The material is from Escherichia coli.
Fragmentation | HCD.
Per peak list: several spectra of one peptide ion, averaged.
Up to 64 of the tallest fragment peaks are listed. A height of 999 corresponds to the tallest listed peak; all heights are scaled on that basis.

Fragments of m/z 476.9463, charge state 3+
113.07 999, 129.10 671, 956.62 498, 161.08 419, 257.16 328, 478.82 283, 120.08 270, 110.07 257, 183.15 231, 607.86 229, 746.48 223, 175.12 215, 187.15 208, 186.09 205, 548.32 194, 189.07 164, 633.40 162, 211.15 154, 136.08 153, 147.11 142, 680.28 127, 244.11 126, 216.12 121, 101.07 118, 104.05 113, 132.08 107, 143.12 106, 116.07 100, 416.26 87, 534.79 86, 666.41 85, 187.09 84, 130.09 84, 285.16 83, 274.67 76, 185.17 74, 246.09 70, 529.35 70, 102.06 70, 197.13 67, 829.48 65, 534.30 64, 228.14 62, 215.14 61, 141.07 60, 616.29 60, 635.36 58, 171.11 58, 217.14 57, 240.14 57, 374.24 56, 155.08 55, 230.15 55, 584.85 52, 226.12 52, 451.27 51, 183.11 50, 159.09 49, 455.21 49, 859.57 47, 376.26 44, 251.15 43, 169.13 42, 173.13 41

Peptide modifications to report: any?
No, none to report.

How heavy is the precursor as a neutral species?
That works out to 1427.817 Da: (m/z − 1.00728) × 3.

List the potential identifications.
GMGAGVPILGTVTKK
Estimated confidence: 99%
Alternative assignments: none

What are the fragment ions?
129.10 (y1-H2O), 956.62 (y9), 161.08 (a2), 478.82 (y9²⁺), 746.48 (y7), 186.09 (int GAG), 189.07 (b2), 633.40 (y6), 147.11 (y1), 104.05 (imm. M), 130.09 (y1-NH3), 285.16 (int GAGV), 246.09 (b3), 228.14 (int AGV), 455.21 (b6-H2O), 859.57 (y8), 376.26 (y3)

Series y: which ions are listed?
y1, y3, y6, y7, y8 and y9.

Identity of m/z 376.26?
Peak m/z 376.26 -> y3: the last 3 residues (TKK), charge 1+.

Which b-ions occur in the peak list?
b2 and b3.